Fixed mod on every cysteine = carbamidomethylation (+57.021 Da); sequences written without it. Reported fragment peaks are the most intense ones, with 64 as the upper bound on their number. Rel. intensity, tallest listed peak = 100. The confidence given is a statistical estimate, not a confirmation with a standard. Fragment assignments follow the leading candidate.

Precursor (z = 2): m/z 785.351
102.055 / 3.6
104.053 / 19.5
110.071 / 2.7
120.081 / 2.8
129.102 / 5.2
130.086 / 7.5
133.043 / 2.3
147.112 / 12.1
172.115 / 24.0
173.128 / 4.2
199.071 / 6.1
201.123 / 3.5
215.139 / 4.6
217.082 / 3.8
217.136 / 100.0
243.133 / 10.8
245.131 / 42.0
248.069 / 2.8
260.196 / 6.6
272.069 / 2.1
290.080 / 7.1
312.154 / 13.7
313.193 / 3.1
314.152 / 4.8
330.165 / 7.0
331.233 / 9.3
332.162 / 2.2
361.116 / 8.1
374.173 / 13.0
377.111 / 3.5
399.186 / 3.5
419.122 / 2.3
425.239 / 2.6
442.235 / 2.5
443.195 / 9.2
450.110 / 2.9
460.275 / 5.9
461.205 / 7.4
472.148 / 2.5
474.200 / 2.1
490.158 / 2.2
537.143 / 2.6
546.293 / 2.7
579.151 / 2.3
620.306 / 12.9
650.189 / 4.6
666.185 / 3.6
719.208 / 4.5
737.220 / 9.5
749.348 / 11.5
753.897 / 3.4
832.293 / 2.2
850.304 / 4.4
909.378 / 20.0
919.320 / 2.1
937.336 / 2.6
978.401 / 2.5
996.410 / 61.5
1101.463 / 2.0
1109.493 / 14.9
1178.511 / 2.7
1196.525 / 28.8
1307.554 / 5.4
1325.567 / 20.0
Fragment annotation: 147.112 (y(1) +K), 260.196 (y(2) +I), 331.233 (y(3) +A), 460.275 (y(4) +E), 620.306 (y(5) +C), 749.348 (y(6) +E), 909.378 (y(7) +C), 996.410 (y(8) +S), 1109.493 (y(9) +L), 1196.525 (y(10) +S), 1325.567 (y(11) +E), 245.131 (b(2) +ML), 374.173 (b(3) +E), 461.205 (b(4) +S), 129.102 (y(1)-18), 130.086 (y(1)-17), 978.401 (y(8)-18), 1178.511 (y(10)-18), 1307.554 (y(11)-18), 443.195 (b(4)-18), 217.136 (a(2)), 173.128 (internal-SL-28), 199.071 (internal-ES-18), 201.123 (internal-SL), 215.139 (internal-LE-28), 217.082 (internal-ES), 243.133 (internal-LE), 248.069 (internal-SC), 272.069 (internal-CE-18), 290.080 (internal-CE), 312.154 (internal-LES-18), 330.165 (internal-LES), 361.116 (internal-CEA), 377.111 (internal-SCE), 419.122 (internal-ECE), 450.110 (internal-CEC), 474.200 (internal-CEAI), 490.158 (internal-ECEA), 537.143 (internal-SCEC), 579.151 (internal-CECE), 102.055 (imm E), 104.053 (imm M), 133.043 (imm C(cam))
Leading candidate: MLESLSCECEAIK 99%
Elemental formula: C63H108N16O24S3
Monoisotopic mass: 1568.6885 Da
Organism: Homo sapiens

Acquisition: Species: Homo sapiens. Digestion: trypsin. The data were collected using HCD fragmentation.